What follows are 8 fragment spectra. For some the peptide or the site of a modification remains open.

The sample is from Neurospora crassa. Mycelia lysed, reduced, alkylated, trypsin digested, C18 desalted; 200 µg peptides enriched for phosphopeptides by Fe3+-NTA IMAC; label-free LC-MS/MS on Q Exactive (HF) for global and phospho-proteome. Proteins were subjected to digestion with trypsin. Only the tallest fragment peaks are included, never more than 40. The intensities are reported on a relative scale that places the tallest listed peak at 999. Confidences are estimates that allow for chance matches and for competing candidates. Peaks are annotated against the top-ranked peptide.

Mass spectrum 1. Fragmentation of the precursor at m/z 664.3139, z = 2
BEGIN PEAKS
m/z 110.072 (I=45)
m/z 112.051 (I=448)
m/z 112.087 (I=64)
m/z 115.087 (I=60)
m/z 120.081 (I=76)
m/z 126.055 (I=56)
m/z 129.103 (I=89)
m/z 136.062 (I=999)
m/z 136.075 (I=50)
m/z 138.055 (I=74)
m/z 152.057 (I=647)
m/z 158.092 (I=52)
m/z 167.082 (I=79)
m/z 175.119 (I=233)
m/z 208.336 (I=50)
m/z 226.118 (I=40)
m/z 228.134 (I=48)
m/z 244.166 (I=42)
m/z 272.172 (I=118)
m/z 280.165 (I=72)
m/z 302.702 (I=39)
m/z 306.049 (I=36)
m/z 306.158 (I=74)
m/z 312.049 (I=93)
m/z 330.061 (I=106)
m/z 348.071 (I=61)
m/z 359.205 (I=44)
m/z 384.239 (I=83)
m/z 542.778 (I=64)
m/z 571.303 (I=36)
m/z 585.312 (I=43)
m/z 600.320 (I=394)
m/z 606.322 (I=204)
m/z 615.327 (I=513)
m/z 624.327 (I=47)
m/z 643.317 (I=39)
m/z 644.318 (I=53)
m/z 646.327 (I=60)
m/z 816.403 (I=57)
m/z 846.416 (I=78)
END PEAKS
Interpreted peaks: y1 +R at 175.119, y2 +M at 306.158, b2 +VQ at 228.134, b3 +R at 384.239, y1-NH3 at 158.092, y8-H3PO4 at 846.416, precursor-H3PO4²⁺ at 615.327, immonium R-NH3 at 112.087
Sequence: VQRPS(ph)LSSSMR
Probability: 0.30
Alternative assignments: VQRPSLS(ph)SSMR (0.25); VQRPSLSSS(ph)MR (0.20); VQRPSLSS(ph)SMR (0.15)
Positional isomers that this scan does not fully resolve.

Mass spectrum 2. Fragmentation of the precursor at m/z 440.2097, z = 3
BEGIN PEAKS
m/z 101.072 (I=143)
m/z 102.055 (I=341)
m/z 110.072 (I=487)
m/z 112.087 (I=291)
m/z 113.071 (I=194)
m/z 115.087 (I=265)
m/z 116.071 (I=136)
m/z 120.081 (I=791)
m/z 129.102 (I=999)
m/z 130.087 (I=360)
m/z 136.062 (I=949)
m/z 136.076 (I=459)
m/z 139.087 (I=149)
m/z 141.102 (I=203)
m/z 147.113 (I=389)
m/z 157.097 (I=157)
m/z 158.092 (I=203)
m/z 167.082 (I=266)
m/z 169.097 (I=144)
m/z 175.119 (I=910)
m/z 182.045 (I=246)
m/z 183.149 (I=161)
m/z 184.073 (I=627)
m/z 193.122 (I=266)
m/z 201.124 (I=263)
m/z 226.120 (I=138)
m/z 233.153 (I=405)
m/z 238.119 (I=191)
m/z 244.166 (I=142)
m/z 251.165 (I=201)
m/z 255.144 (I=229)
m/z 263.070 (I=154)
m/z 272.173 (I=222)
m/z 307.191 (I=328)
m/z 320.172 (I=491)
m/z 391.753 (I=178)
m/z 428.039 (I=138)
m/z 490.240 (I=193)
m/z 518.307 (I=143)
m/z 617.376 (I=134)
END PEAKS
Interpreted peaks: y1 +K at 147.113, b2 +RY at 320.172, y1-H2O at 129.102, y1-NH3 at 130.087, b4-H3PO4 at 490.240, immonium E at 102.055, immonium R-NH3 at 112.087, immonium Y at 136.076
Sequence: RYS(ph)TENVNKK
Probability: 0.45
Alternative assignments: RYST(ph)ENVNKK (0.45)
Positional isomers that this scan does not fully resolve.

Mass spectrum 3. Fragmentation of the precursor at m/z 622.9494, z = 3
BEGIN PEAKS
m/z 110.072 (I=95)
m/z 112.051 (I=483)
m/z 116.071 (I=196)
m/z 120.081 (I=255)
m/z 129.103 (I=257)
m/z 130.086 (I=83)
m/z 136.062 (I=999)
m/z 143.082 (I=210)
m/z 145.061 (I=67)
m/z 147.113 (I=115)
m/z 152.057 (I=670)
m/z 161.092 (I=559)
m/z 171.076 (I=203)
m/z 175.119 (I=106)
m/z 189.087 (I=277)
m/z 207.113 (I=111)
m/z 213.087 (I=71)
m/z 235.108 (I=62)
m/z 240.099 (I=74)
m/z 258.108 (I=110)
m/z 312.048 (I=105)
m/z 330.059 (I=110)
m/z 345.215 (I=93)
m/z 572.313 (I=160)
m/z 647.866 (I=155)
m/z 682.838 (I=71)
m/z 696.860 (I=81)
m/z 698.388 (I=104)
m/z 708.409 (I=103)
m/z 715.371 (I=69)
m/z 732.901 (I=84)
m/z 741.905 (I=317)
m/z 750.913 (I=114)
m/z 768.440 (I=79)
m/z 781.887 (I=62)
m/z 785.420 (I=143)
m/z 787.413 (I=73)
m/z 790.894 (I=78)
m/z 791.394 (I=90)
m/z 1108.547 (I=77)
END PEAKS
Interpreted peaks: y1 +K at 147.113, y3 +PT at 345.215, b2 +TS at 189.087, y1-H2O at 129.103, y1-NH3 at 130.086, y2-NH3²⁺ at 116.071, y7-H3PO4 at 768.440, y12-H3PO4²⁺ at 696.860, y14-H3PO4²⁺ at 790.894, b2-H2O at 171.076, b3-H2O at 258.108, a2 at 161.092, y14-H3PO4²⁺ iso1 at 791.394
Sequence: TSSTSITRS(ph)PTRS(ph)PTK
Probability: 0.45
Alternative assignments: TSSTS(ph)ITRSPTRS(ph)PTK (0.15); TSSTSIT(ph)RSPTRS(ph)PTK (0.05); TSSTSITRS(ph)PT(ph)RSPTK (0.05)
Positional isomers that this scan does not fully resolve.

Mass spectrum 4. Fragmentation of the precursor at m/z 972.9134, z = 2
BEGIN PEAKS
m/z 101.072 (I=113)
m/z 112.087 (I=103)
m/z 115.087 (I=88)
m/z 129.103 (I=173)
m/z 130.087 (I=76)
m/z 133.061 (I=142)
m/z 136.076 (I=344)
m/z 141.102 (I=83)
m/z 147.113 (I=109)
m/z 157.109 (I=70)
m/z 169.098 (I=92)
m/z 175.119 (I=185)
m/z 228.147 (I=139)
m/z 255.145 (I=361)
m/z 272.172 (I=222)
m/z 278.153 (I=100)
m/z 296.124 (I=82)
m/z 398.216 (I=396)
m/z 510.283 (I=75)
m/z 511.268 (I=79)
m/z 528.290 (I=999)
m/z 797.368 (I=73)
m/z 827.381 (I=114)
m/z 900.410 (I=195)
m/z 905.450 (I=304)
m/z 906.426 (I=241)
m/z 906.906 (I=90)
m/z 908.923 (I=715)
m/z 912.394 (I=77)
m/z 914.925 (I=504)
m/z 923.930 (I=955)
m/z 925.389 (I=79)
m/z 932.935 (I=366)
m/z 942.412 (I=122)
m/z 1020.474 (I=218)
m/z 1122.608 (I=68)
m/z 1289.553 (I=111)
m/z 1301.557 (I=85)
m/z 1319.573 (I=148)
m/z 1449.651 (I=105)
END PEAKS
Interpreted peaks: y1 +R at 175.119, y2 +P at 272.172, y4 +QQ at 528.290, y7 +VYD at 905.450, y8 +D at 1020.474, y11 +WQD at 1449.651, b2 +RA at 228.147, y1-H2O at 157.109, y2-NH3 at 255.145, y4-H2O at 510.283, y4-NH3 at 511.268, b4-H3PO4 at 398.216, b7-H3PO4 at 827.381, b8-H3PO4 at 942.412, b11-H3PO4 at 1319.573, precursor-H3PO4²⁺ at 923.930, immonium Q at 101.072, immonium R-NH3 at 112.087, immonium Y at 136.076
Sequence: RAST(ph)WQDDVYDQQPR
Probability: 0.65
Alternative assignments: RAS(ph)TWQDDVYDQQPR (0.30)
Positional isomers that this scan does not fully resolve.

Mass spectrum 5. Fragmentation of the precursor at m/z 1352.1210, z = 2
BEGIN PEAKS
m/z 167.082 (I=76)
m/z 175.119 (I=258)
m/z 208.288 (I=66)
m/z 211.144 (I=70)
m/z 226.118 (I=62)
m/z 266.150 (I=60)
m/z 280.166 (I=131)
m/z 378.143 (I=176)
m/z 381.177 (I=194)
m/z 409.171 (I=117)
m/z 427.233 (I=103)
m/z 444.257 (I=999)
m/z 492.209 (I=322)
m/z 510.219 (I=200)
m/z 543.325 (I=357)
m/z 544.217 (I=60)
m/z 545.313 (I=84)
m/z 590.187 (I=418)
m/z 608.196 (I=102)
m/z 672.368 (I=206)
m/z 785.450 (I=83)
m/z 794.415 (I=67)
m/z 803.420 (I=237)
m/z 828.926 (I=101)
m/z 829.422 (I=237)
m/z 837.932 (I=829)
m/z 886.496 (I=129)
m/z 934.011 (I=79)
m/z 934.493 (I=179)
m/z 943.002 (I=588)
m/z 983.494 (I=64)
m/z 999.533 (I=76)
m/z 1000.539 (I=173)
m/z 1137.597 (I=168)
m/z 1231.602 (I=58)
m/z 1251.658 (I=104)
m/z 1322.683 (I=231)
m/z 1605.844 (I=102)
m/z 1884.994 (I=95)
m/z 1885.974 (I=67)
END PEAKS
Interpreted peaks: y1 +R at 175.119, y4 +PAT at 444.257, y5 +V at 543.325, y6 +E at 672.368, y7 +I at 785.450, y8 +T at 886.496, y9 +N at 1000.539, y10 +H at 1137.597, y12 +AN at 1322.683, y15 +PSV at 1605.844, y15²⁺ at 803.420, b5 at 608.196, y4-NH3 at 427.233, y15-H2O²⁺ at 794.415, y16-H3PO4²⁺ at 837.932, y18-H3PO4 at 1884.994, y18-H3PO4²⁺ at 943.002, y19-H3PO4²⁺ at 999.533, b4-H3PO4 at 409.171, b5-H3PO4 at 510.219, b5-H2O at 590.187, internal-IP at 211.144, internal-PLS(ph) at 378.143
Sequence: (pyro)-QDS(ph)LTIPLS(ph)PSVANHNTIEVPATR
Probability: 0.50
Alternative assignments: (pyro)-QDSLT(ph)IPLS(ph)PSVANHNTIEVPATR (0.45)
Positional isomers that this scan does not fully resolve.

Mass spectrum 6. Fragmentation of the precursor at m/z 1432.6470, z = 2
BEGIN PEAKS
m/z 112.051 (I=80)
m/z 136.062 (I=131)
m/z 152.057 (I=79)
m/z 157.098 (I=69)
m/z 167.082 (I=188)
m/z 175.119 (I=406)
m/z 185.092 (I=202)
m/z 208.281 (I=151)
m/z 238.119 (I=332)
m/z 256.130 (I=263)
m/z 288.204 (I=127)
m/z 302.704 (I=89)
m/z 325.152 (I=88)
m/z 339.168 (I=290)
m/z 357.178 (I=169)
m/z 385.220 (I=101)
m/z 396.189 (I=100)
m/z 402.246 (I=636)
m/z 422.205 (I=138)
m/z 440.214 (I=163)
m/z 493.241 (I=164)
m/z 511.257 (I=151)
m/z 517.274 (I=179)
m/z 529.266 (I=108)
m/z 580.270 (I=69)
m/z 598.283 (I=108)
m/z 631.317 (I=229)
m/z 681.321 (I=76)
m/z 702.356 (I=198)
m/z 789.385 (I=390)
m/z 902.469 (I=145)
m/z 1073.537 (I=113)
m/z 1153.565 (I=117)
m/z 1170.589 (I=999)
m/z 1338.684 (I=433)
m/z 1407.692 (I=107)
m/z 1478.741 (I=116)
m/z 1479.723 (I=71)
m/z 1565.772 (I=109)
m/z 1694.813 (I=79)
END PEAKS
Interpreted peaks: y1 +R at 175.119, y2 +I at 288.204, y3 +N at 402.246, y4 +D at 517.274, y5 +N at 631.317, y6 +A at 702.356, y7 +S at 789.385, y8 +L at 902.469, y10 +GN at 1073.537, y11 +P at 1170.589, y13 +PA at 1338.684, b2 +PS at 185.092, b3 +A at 256.130, b4 +T at 357.178, b6 +TA at 529.266, y3-NH3 at 385.220, y11-NH3 at 1153.565, y14-H3PO4 at 1407.692, y15-H3PO4 at 1478.741, y16-H3PO4 at 1565.772, b2-H2O at 167.082, b3-H2O at 238.119, b4-H2O at 339.168, b5-H2O at 440.214, b6-H2O at 511.257, b7-H2O at 598.283, a2 at 157.098
Sequence: PSATTASTNGANGASAS(ph)PAPGNLSANDNIR
Probability: 0.90
Alternative assignments: PSATTASTNGANGAS(ph)ASPAPGNLSANDNIR (0.05)
Positional isomers that this scan does not fully resolve.
Monoisotopic mass: 2863.2734 Da
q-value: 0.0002

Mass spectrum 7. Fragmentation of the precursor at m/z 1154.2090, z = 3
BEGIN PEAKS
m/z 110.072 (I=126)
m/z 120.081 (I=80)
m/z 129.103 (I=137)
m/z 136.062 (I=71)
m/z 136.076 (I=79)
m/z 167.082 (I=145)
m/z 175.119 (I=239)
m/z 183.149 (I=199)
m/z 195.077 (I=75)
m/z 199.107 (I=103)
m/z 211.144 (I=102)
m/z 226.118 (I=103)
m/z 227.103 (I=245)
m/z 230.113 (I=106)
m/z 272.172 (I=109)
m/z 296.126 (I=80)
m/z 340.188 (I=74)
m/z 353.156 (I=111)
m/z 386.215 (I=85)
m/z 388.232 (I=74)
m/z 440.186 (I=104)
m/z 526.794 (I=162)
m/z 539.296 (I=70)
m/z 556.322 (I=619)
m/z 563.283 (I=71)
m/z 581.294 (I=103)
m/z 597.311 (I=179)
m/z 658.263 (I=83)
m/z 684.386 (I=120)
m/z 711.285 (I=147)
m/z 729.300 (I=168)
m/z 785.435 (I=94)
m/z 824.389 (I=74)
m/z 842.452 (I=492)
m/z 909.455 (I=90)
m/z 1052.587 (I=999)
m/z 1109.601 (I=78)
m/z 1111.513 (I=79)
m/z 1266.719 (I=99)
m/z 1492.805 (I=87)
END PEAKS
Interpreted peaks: y1 +R at 175.119, y3 +NV at 388.232, y5 +PA at 556.322, y6 +Q at 684.386, y7 +T at 785.435, y8 +G at 842.452, y10 +PI at 1052.587, y10²⁺ at 526.794, y12 +LT at 1266.719, y14 +PE at 1492.805, b3 +SQH at 353.156, b4 +S at 440.186, b6 +MS at 658.263, b7 +A at 729.300, y5-NH3 at 539.296, b7-H2O at 711.285, internal-PI-CO at 183.149, internal-TP at 199.107, internal-PI at 211.144, internal-QP at 226.118, internal-PE at 227.103, internal-TQ at 230.113, internal-PEL at 340.188, immonium H at 110.072
Sequence: SQHSMSAIGSGQASGTGSVAS(ph)PELTPIGTQPANVR
Probability: 0.50
Alternative assignments: SQHSMSAIGS(ph)GQASGTGSVASPELTPIGTQPANVR (0.10); SQHSMSAIGSGQAS(ph)GTGSVASPELTPIGTQPANVR (0.10); SQHSMSAIGSGQASGTGS(ph)VASPELTPIGTQPANVR (0.10)
Positional isomers that this scan does not fully resolve.

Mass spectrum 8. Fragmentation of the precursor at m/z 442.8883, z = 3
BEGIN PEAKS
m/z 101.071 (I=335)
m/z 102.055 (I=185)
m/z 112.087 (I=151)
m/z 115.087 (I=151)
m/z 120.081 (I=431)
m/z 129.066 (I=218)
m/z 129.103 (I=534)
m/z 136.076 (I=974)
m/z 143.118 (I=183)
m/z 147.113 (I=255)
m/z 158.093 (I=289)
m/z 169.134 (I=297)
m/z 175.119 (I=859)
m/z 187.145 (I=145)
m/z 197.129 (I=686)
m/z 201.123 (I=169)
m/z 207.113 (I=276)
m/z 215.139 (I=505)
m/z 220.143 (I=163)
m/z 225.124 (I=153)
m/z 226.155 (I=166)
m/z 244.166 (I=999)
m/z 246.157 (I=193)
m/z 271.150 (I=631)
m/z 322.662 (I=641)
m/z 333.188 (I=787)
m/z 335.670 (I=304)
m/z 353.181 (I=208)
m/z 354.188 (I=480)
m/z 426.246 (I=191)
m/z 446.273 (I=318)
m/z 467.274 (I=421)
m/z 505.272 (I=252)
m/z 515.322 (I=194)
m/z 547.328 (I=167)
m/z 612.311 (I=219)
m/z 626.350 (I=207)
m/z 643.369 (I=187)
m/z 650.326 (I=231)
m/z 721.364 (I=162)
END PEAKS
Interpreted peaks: y1 +R at 175.119, y2 +A at 246.157, y3 +S at 333.188, y4 +L at 446.273, y5 +T at 547.328, b2 +RN at 271.150, y1-NH3 at 158.093, b3-H3PO4 at 354.188, b4-H3PO4 at 467.274, immonium R-NH3 at 112.087
Sequence: RNT(ph)ITNTLSAR
Probability: 0.85
Alternative assignments: RNTIT(ph)NTLSAR (0.10)
Positional isomers that this scan does not fully resolve.
Monoisotopic mass: 1325.6453 Da